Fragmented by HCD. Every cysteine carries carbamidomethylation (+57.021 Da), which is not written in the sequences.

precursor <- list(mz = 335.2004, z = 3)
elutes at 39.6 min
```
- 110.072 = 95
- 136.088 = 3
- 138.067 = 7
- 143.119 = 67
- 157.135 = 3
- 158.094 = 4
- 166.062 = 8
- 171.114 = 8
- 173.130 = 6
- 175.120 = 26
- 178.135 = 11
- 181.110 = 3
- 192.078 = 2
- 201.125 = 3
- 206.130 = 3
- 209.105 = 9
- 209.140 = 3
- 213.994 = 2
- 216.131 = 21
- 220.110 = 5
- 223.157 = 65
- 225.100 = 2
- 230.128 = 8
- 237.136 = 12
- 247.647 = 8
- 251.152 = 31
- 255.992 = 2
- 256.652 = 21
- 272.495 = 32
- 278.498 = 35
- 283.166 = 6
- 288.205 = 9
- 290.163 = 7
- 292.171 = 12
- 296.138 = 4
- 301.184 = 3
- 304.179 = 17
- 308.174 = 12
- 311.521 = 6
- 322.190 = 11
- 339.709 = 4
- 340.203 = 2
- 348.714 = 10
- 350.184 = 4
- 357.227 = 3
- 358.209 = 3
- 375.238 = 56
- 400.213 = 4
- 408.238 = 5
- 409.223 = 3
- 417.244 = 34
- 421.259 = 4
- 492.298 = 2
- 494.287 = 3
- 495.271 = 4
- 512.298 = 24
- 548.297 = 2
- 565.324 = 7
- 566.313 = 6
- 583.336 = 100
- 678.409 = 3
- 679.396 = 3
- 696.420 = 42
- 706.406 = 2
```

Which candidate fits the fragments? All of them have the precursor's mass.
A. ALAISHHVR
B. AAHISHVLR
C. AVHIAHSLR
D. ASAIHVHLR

Candidate C, AVHIAHSLR.

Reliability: 99%
Fragment assignments:
- y5, 583.336
- immonium H, 110.072
- a2, 143.119
- internal HI-CO, 223.157
- y3, 375.238
- y6, 696.420
- y7+++, 278.498
- y7++, 417.244
- internal HI, 251.152
- y1, 175.120
- y4, 512.298
- y4++, 256.652
- internal VH, 237.136
- b3, 308.174
- y5++, 292.171
- internal HIA, 322.190
- y6++, 348.714
- y2, 288.205
- internal AH, 209.105
- y4-H2O++, 247.647
- b2, 171.114
- b3-H2O, 290.163
- y5-H2O, 565.324
- y5-H2O++, 283.166
- y5-NH3, 566.313
- y8+++, 311.521
- internal SL-CO, 173.130
- y7-H2O++, 408.238
- b4, 421.259
- internal AHS, 296.138
- y1-NH3, 158.094
- y4-NH3, 495.271
- y6-H2O++, 339.709
- y3-H2O, 357.227
- y3-NH3, 358.209
- y4-H2O, 494.287
- internal SL, 201.125
- y6-H2O, 678.409
- internal IAHS, 409.223
- y6-NH3, 679.396
- internal AH-CO, 181.110
- internal VH-CO, 209.140
- y6-NH3++, 340.203
- internal HS, 225.100
- b5, 492.298